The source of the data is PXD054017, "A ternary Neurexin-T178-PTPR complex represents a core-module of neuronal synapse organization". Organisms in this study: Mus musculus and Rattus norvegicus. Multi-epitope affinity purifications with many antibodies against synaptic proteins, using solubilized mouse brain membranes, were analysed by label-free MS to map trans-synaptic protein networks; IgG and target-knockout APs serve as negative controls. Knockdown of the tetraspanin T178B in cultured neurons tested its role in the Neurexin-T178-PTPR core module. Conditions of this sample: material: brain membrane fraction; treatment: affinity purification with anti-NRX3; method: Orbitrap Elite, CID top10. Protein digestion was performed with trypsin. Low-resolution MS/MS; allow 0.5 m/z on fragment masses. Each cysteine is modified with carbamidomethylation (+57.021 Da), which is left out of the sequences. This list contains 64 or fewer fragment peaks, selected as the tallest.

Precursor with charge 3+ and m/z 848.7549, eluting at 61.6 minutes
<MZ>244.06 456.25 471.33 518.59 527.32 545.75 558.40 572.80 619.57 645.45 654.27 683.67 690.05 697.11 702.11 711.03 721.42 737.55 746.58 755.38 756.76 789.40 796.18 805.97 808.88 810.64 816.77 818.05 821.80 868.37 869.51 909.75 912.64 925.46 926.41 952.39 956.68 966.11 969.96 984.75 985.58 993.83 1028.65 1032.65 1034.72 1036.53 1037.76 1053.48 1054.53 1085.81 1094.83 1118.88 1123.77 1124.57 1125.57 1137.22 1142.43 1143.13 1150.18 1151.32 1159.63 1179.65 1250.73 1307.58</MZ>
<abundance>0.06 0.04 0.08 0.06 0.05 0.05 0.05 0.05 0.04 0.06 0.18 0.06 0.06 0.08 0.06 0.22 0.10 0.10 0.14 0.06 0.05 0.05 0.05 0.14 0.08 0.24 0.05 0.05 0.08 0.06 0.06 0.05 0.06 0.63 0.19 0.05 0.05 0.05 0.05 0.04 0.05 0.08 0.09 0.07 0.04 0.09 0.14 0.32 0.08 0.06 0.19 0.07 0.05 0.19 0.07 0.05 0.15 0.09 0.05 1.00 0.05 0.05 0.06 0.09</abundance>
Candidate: NLDLKGDLYM[Oxidation]AGLAQGM[Oxidation]YSNLPK (0.99)
PTMs: oxidation on M10 and oxidation on M17 | Molecular formula: C111H178N28O36S2 | Monoisotopic mass: 2543.2400 Da | Mass error: +1.1 ppm | Matched intensity: 70% | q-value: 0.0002 | Order not fixed by the main ion series: N1-L4, K5-G6, D7-L8, P22-K23
Fragment assignments: 1151.32 b21++; 925.46 y8+; 1053.48 y9+; 810.64 b15++; 711.03 b13++; 1124.57 y10+; 926.41 y8+ 13C; 1094.83 b20++; 654.27 b12++; 746.58 b14++; 1037.76 b19++; 737.55 b14-H2O++; 721.42 y6+; 1307.58 b12+; 1028.65 b19-H2O++; 993.83 b18++; 1054.53 y9+ 13C; 471.33 y4+; 1032.65 b9+; 1125.57 y10+ 13C; 869.51 b8+; 868.37 y7+; 1250.73 b11+; 912.64 b17++; 244.06 y2+; 1179.65 b10+; 952.39 y17++; 558.40 y5+; 527.32 y9++; 619.57 y11++; 456.25 b4+